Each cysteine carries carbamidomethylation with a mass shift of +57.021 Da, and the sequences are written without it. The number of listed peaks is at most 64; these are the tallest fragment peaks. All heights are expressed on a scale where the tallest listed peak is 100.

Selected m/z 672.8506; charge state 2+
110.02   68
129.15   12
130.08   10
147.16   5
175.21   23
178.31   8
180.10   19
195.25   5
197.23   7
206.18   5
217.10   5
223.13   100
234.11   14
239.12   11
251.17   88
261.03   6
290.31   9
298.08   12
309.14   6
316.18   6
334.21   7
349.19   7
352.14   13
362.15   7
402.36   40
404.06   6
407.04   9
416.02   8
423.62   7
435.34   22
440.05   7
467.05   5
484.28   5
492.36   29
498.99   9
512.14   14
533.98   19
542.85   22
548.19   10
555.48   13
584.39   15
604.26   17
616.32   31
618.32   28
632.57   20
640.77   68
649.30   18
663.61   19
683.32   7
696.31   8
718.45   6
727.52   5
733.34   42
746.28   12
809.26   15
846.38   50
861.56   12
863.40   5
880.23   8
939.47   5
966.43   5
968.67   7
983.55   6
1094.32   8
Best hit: LM(ox)THLDTDVKR
Confidence in the match: 99%
Modified residues: oxidation on M2; Calculated monoisotopic mass: 1343.6867 Da; Error: -0.1 ppm; Intensity explained: 37%; Backbone bonds with an ion: 8 of 10; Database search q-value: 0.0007; Order not shown by the fragments: T7-D8, V9-K10
Peaks accounted for: 110.02: immonium H | 175.21: y1 | 261.03: b2 | 334.21: a3 | 362.15: b3 | 402.36: y3 | 423.62: y7^2 | 492.36: y8^2 | 498.99: b4 | 533.98: y9-H2O^2 | 542.85: y9^2 | 616.32: y10^2 | 618.32: y5 | 727.52: b6 | 733.34: y6 | 846.38: y7 | 966.43: y8-NH3 | 983.55: y8

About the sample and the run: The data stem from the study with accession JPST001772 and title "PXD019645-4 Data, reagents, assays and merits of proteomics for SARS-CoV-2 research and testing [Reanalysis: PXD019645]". Digested with trypsin. The spectra were recorded on Orbitrap Fusion Lumos. Low-resolution MS/MS; allow 0.5 m/z on fragment masses.